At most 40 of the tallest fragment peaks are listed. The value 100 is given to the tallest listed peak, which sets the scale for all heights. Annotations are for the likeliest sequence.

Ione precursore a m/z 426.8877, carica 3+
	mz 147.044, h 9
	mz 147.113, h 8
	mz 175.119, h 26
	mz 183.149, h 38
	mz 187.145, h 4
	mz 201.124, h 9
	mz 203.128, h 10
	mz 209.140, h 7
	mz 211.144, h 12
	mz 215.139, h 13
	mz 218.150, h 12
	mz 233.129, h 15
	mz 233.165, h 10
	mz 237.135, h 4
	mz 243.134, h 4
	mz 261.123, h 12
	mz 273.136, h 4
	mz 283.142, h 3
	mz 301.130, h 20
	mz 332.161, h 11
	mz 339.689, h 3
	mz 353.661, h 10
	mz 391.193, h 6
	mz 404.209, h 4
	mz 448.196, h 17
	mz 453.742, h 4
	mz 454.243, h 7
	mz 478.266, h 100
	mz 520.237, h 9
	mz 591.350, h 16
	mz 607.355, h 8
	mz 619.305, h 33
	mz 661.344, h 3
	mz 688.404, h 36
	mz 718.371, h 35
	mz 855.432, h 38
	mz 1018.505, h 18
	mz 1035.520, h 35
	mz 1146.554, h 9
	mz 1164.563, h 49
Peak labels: 855.432 y7, 718.371 y6, 619.305 y5, 175.119 y1, 1018.505 y8, 448.196 internal FYH, 233.165 a2, 520.237 y4, 391.193 y3
Putative IDs:
* LFYHVVETDR | very strong
Modified residues: none
Molecular formula: C59H87N15O17
Precursor mass error: +0.7 ppm
Matched intensity: 29%
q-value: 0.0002
Source protein: Structural maintenance of chromosomes protein 3 (smc-3, B2FDA8)
Location: 562-571
Observed mass: 1277.641 Da

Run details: Organism: Caenorhabditis elegans. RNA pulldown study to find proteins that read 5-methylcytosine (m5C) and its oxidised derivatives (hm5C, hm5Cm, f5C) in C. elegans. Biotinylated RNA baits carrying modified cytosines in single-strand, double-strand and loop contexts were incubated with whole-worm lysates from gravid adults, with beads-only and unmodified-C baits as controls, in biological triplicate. Sample details: material: whole worm lysate, RNA bait pulldown; time: gravid adult; medium: NGM plates with E. coli HB101. The protease here was trypsin. The instrument in this experiment was Q Exactive. Where isotope peaks gave a fragment's charge, it was converted to its singly charged m/z.